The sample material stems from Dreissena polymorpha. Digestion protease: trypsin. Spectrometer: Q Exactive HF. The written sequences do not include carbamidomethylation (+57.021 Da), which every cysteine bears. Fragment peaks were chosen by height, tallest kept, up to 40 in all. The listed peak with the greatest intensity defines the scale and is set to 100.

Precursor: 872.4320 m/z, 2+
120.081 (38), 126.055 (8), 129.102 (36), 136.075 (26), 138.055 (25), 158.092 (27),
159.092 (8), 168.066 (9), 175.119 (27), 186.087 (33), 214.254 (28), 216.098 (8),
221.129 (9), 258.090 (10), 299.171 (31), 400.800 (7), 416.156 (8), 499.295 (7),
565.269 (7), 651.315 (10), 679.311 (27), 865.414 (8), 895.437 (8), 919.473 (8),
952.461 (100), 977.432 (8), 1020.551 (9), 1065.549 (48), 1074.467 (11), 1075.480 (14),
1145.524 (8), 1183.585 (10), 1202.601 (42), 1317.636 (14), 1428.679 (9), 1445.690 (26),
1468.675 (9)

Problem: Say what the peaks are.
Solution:
  175.119 y1
  895.437 y7
  952.461 y8
  1065.549 y9
  1202.601 y10
  1317.636 y11
  1445.690 y12
  186.087 b2
  299.171 b3
  679.311 b6
  1428.679 y12-NH3
  158.092 a2
  136.075 Y immonium
  159.092 W immonium

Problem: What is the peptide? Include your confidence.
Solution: NAIQDHIGSLNWGYR
Match confidence: 99%

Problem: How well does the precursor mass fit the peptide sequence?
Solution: That is an error of +0.3 ppm, since the calculated m/z is 872.4317.